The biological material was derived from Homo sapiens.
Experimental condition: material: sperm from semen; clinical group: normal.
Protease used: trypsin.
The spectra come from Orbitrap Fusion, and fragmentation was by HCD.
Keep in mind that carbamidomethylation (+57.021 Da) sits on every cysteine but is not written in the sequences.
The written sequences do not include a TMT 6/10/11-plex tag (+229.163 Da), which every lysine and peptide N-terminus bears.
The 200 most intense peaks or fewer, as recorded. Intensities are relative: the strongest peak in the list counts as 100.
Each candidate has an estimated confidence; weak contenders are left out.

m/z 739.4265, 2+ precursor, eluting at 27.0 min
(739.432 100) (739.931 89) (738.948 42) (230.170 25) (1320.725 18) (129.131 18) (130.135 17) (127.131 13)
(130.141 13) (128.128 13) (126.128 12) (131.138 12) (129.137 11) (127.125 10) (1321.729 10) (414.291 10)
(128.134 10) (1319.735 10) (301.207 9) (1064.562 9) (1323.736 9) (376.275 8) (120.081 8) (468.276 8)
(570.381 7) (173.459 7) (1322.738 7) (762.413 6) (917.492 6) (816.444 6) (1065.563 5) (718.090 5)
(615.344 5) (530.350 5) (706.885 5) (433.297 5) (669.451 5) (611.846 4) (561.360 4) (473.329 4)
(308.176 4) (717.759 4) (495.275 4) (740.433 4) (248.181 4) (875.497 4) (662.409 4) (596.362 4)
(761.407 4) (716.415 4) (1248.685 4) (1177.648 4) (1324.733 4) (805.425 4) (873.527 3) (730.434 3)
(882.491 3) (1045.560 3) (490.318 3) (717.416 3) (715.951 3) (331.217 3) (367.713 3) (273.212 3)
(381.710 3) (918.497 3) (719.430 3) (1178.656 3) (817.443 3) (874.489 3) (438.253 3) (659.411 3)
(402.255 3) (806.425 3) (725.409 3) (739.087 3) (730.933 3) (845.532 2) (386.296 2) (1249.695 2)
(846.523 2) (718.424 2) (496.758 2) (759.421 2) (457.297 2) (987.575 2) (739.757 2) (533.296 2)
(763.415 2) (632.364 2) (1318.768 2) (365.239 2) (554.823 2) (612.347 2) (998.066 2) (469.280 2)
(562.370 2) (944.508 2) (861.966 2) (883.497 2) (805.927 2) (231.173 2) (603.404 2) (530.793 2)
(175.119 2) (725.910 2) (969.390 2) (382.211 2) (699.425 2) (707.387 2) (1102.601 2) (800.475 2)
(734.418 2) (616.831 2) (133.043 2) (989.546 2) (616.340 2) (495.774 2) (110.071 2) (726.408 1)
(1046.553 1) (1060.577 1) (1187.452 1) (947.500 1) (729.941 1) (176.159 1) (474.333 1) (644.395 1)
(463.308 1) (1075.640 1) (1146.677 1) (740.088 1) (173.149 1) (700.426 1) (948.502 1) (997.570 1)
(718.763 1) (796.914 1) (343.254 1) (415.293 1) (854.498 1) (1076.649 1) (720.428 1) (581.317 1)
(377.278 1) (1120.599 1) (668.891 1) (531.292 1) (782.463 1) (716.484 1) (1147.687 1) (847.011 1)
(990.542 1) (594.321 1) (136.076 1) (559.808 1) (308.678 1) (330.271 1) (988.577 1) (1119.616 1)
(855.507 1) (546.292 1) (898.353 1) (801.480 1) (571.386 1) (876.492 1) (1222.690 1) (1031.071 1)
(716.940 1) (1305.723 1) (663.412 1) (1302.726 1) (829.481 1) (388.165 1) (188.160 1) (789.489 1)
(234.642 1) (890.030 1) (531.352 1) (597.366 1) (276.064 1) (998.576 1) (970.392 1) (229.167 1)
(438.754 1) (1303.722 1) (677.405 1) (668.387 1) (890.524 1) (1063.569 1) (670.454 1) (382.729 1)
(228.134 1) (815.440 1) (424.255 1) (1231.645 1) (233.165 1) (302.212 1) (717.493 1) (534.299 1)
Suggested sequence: AIFTGYYGK, 99%
PTMs: only the fixed ones; Error: +0.1 ppm; Intensity explained: 32%; Protein: 2',3'-cyclic-nucleotide 3'-phosphodiesterase (CNP, P09543); Residues: 392-400; Taxon: Homo sapiens; Measured neutral mass: 1476.838 Da; Order taken from the database: none
Peak labels: 376.28 (y1), 433.30 (y2), 596.36 (y3), 759.42 (y4), 816.44 (y5), 917.49 (y6), 1064.56 (y7), 1177.65 (y8), 301.21 (b1), 414.29 (b2), 561.36 (b3), 662.41 (b4), 719.43 (b5), 882.49 (b6), 1045.56 (b7), 644.40 (b4-H2O), 273.21 (a1), 386.30 (a2), 854.50 (a6), 120.08 (immonium F), 136.08 (immonium Y), 230.17 (cleaved tag), 126.13 (tag reporter), 127.13 (tag reporter), 127.13 (tag reporter), 128.13 (tag reporter), 128.13 (tag reporter), 129.13 (tag reporter), 129.14 (tag reporter), 130.14 (tag reporter), 130.14 (tag reporter), 131.14 (tag reporter), 231.17 (cleaved tag iso1), 302.21 (b1 iso1), 377.28 (y1 iso1), 415.29 (b2 iso1), 597.37 (y3 iso1), 663.41 (b4 iso1), 720.43 (b5 iso1), 817.44 (y5 iso1), 855.51 (a6 iso1), 883.50 (b6 iso1), 918.50 (y6 iso1), 1065.56 (y7 iso1), 1178.66 (y8 iso1)